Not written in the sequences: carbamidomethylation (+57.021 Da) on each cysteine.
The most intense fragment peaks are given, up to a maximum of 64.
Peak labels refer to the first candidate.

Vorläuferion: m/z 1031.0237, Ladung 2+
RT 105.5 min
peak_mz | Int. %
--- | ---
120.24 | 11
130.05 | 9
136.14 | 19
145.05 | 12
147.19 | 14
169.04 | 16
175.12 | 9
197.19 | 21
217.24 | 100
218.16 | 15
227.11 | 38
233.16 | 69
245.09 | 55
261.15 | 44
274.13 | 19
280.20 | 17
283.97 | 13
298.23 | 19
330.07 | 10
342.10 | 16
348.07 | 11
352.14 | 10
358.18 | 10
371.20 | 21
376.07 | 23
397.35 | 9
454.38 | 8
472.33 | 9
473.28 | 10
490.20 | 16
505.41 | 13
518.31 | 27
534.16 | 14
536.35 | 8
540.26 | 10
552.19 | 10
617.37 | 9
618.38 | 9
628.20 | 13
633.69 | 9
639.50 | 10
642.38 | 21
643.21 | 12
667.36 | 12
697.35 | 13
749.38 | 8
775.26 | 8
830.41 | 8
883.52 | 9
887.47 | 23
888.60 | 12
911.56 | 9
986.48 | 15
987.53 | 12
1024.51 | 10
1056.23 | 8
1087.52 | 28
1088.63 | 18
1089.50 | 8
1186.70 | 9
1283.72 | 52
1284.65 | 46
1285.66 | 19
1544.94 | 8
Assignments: [(147.19, "y1"), (536.35, "y4"), (667.36, "y5"), (830.41, "y6"), (887.47, "y7"), (986.48, "y8"), (1087.52, "y9"), (1186.70, "y10"), (1283.72, "y11"), (642.38, "y11²⁺"), (145.05, "b2"), (274.13, "b3"), (371.20, "b4"), (130.05, "y1-NH3"), (490.20, "a5"), (518.31, "b5 or y4-H2O"), (120.24, "imm F"), (136.14, "imm Y"), (888.60, "y7+i"), (1088.63, "y9+i"), (1284.65, "y11+i")]
Putative IDs:
1. SGEPFPYPVTVGYMYILK, near certain
Modified residues: none
Elemental formula: C100H145N19O26S
Mass error: -0.0 ppm
Share of listed intensity explained: 35%
Bond coverage: 12 of 17

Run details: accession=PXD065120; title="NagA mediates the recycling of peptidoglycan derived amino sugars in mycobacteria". Sample from Mycolicibacterium smegmatis. The sample: material: whole cells; medium: Middlebrook 7H9; time: mid-exponential phase (OD600 0.8); genotype: nagA deletion mutant. The proteins were cleaved with trypsin. MS used: Orbitrap Fusion. Fragment m/z values are accurate only to about 0.5.